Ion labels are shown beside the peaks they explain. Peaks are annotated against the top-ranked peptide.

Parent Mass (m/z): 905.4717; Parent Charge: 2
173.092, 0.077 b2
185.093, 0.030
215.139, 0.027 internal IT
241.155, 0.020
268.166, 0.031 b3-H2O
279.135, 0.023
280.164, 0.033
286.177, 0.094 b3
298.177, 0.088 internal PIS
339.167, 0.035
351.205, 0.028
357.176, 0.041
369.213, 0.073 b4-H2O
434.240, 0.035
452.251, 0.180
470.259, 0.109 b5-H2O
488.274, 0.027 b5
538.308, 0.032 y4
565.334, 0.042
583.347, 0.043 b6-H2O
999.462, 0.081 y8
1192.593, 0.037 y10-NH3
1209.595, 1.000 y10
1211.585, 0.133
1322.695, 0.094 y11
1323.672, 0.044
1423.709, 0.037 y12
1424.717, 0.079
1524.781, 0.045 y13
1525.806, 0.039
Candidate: TAITTLPISNMEYLSR, 0.90
Modifications: none; Explained intensity: 71%; Cleavages seen: 7 of 15; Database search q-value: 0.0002; Protein match: Lysophosphatidic acid:oleoyl-CoA acyltransferase 1 (LOA1, Q06508); Residues: 222-237; Taxon: Saccharomyces cerevisiae; Order not shown by the fragments: T1-A2, P7-I8, S9-E12, Y13-R16

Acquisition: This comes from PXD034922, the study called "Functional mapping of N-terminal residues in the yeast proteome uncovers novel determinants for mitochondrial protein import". Sample from Saccharomyces cerevisiae. Sample details: strain: BY4741; material: cells; genotype: ARD1-protein A tagged; treatment: bait Ard1p (NatA); extract: IgG affinity purification of translating ribosomes (sel-TRAP). The sample was digested using trypsin. The instrument in this experiment was Q Exactive; ions were fragmented by HCD.